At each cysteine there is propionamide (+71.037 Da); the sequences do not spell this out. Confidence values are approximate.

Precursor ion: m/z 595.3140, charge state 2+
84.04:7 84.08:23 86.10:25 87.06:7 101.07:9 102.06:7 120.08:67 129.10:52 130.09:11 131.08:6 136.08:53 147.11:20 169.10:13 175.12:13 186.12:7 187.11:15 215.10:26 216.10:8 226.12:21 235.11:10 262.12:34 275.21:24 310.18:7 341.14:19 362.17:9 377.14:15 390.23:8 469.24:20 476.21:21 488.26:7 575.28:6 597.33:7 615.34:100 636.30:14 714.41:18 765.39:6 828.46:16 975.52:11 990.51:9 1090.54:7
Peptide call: VDFNVPQDKK
Certainty: high, 99%
Alternative assignments: -
PTMs: none
Molecular formula: C53H84N14O17
Calculated monoisotopic mass: 1188.6139 Da
Share of listed intensity explained: 76%
Bond coverage: 8 of 9
Order not fixed by the main ion series: P6-Q7
Fragment ions: 84.04 Q-NH3 immonium, 84.08 K-NH3 immonium, 87.06 N immonium, 101.07 Q immonium, 120.08 F immonium, 129.10 y1-H2O, 130.09 y1-NH3, 147.11 y1, 187.11 a2, 215.10 b2, 226.12 internal PQ, 262.12 internal FN, 275.21 y2, 341.14 internal PQD, 362.17 b3, 377.14 internal DFN, 390.23 y3, 469.24 internal PQDK, 476.21 b4, 488.26 y8++, 575.28 b5, 597.33 y5-H2O, 615.34 y5, 714.41 y6, 828.46 y7, 975.52 y8, 1090.54 y9

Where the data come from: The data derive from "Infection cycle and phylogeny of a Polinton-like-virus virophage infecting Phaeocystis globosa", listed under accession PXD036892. Sample conditions: method: Q Exactive HF. The protease used was trypsin. Fragmentation technique: HCD.